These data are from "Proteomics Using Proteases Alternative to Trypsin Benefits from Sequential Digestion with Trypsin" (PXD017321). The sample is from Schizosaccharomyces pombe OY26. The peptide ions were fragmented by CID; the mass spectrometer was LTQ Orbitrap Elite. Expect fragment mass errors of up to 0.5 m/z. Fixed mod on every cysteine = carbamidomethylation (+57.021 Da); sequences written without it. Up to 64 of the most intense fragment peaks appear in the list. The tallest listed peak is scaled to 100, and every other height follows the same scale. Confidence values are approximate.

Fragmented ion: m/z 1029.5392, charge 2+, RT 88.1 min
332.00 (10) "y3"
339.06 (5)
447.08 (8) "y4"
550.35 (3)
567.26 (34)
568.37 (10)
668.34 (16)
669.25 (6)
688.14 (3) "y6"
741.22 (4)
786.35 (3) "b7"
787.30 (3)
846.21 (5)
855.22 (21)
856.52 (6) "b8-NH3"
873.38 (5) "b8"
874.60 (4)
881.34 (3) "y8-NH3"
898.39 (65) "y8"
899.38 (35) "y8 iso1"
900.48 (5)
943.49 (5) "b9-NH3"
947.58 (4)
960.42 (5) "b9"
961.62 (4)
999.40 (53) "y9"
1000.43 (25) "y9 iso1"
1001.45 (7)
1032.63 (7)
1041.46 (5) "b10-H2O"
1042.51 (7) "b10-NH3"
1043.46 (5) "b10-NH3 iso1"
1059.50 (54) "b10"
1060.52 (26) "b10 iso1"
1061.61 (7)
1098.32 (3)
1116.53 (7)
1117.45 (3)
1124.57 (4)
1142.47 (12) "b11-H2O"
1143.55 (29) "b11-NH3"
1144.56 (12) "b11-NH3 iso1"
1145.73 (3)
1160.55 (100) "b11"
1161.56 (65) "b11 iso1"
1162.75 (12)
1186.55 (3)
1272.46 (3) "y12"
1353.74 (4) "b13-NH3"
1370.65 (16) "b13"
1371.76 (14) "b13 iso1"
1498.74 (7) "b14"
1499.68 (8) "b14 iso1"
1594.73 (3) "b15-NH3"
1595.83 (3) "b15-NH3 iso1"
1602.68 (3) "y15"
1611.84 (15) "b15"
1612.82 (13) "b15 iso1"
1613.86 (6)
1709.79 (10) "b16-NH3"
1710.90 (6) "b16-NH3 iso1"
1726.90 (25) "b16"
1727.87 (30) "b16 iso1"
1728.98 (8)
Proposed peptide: QTIIRSSSSVTPLQLDPSE [firm, 99%]
Mods: none
Elemental formula: C87H148N24O33
Mass error: -0.1 ppm
Share of listed intensity explained: 78%
Bonds covered: 10 of 18
Observed mass: 2057.064 Da